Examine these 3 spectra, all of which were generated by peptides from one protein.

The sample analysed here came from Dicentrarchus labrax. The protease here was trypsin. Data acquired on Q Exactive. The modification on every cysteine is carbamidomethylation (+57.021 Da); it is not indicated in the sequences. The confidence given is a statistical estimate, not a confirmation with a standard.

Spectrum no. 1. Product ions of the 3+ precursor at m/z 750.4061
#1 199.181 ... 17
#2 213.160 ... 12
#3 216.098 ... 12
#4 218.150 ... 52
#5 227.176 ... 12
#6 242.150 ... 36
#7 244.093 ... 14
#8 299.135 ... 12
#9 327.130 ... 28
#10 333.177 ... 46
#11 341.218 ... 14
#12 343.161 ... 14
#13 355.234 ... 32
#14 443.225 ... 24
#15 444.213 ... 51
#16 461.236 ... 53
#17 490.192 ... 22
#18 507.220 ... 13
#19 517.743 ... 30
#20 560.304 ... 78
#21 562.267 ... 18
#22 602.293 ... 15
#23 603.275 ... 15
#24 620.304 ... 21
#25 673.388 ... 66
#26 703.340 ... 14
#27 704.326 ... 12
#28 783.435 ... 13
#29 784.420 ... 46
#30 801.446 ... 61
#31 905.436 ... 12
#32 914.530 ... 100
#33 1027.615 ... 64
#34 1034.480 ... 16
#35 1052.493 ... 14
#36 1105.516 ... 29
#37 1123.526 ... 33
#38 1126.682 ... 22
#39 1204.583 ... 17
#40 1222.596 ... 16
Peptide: QSGAYLTTTEAVLLQLVQDAK
Probability: 0.99
Alternative assignments: n/a
Peak annotations:
914.530: y8
560.304: y5
673.388: y6
1027.615: y9
801.446: y7
461.236: y4
218.150: y2
444.213: y4-NH3
784.420: y7-NH3
333.177: y3
242.150: internal LQ
1123.526: b11
355.234: internal LLQ
1105.516: b11-H2O
327.130: b4-NH3
443.225: y4-H2O
490.192: b5-NH3
1126.682: y10
620.304: b6
199.181: internal LL-CO
1204.583: b12-H2O
1034.480: b10-H2O
1222.596: b12
602.293: b6-H2O
603.275: b6-NH3
1052.493: b10
244.093: internal QD
343.161: internal VQD
341.218: internal QLV
703.340: b7-H2O
507.220: b5
783.435: y7-H2O
227.176: internal LL
213.160: internal VL
905.436: b9-H2O
216.098: b2
704.326: b7-NH3

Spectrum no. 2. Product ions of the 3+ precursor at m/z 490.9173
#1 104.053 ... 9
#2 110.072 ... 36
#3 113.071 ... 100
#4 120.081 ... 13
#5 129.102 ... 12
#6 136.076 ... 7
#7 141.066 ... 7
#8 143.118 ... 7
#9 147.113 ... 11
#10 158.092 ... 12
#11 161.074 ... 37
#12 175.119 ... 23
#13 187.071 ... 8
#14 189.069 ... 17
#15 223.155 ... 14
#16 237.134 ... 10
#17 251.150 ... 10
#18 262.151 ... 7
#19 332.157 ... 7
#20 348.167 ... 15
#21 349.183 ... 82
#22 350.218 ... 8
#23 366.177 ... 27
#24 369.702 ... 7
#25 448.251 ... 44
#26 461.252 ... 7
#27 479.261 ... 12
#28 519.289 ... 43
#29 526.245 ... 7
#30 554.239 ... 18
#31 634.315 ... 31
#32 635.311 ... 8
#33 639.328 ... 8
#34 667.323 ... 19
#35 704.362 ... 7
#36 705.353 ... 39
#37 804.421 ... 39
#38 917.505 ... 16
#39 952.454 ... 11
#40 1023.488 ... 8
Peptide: GMEVHIVADAVSSR
Probability: 0.99
Alternative assignments: n/a
Peak annotations:
349.183: y3
448.251: y4
519.289: y5
705.353: y7
804.421: y8
161.074: a2
110.072: imm(H)
634.315: y6
366.177: internal EVH
175.119: y1
667.323: b6
554.239: b5
189.069: b2
917.505: y9
348.167: internal EVH-H2O
223.155: internal HI-CO
158.092: y1-NH3
479.261: internal EVHI
952.454: b9
237.134: internal VH
251.150: internal HI
104.053: imm(M)
187.071: internal AD
639.328: a6
350.218: internal VHI
1023.488: b10
332.157: y3-NH3
262.151: y2
526.245: a5

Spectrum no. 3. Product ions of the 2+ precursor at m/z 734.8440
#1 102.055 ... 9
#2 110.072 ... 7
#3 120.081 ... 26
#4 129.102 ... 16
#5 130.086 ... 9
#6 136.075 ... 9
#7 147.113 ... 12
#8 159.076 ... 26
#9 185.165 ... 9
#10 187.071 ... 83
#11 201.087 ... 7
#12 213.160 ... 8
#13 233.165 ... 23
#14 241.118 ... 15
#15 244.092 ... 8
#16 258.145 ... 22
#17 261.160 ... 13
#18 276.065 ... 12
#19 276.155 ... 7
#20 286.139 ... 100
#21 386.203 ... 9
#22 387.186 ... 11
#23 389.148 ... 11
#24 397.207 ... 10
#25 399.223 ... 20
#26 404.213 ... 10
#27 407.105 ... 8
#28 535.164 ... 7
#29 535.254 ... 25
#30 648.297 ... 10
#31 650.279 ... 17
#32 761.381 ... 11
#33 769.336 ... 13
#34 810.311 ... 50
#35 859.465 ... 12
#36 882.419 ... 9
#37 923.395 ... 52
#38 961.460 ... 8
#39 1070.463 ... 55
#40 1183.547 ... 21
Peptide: DAVLFLCDMQEK
Probability: 0.99
Alternative assignments: n/a
Peak annotations:
286.139: b3
187.071: b2
1070.463: y8
923.395: y7
810.311: y6
120.081: imm(F)
159.076: a2
535.254: y4
233.165: internal LF-CO
258.145: a3
1183.547: y9
399.223: b4
650.279: y5
129.102: y1-H2O
261.160: internal LF
147.113: y1
276.065: internal CD
389.148: internal LCD
387.186: y3-NH3
404.213: y3
102.055: imm(E)
185.165: internal VL-CO
386.203: y3-H2O
130.086: y1-NH3
213.160: internal VL
407.105: internal CDM
276.155: y2
535.164: internal CDMQ

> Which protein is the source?
Isochorismatase domain containing 2 (A0A8C4DFE2).

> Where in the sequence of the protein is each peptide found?
DAVLFLCDMQEK (31-42), GMEVHIVADAVSSR (143-156), QSGAYLTTTEAVLLQLVQDAK (170-190).

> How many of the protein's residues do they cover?
Covered residues: 47/217 (22%).